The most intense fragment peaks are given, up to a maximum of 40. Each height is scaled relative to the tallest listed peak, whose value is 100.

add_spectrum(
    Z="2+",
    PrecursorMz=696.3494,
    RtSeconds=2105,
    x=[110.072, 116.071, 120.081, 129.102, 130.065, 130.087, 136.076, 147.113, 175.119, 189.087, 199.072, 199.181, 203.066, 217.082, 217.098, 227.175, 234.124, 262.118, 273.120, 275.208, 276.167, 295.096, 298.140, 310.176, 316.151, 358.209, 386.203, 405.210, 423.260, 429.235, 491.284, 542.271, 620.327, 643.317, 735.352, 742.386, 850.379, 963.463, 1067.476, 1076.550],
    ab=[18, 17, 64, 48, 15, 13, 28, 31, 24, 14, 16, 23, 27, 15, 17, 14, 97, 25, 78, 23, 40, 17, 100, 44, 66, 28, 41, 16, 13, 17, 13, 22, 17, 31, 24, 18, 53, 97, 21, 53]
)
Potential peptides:
1) DSIILDDESEKK [0.99]
Modifications: none | Formula: C58H98N14O25 | Intensity explained: 43% | Protein match: Cullin-associated NEDD8-dissociated protein 1 (Cand1, Q9VKY2) | Neutral mass: 1390.684 Da | Stretches of unproven order: D1-S2, S9-E10
Labelled peaks: 129.102 is y1-H2O | 130.087 is y1-NH3 | 147.113 is y1 | 203.066 is b2 | 275.208 is y2 | 298.140 is b3-H2O | 316.151 is b3 | 429.235 is b4 | 491.284 is y4 | 620.327 is y5 | 735.352 is y6 | 850.379 is y7 | 963.463 is y8 | 1076.550 is y9

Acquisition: The sample is from Drosophila melanogaster. Peptides were produced with trypsin as the protease. The fragmentation method was HCD, and the measurements were made on Q Exactive.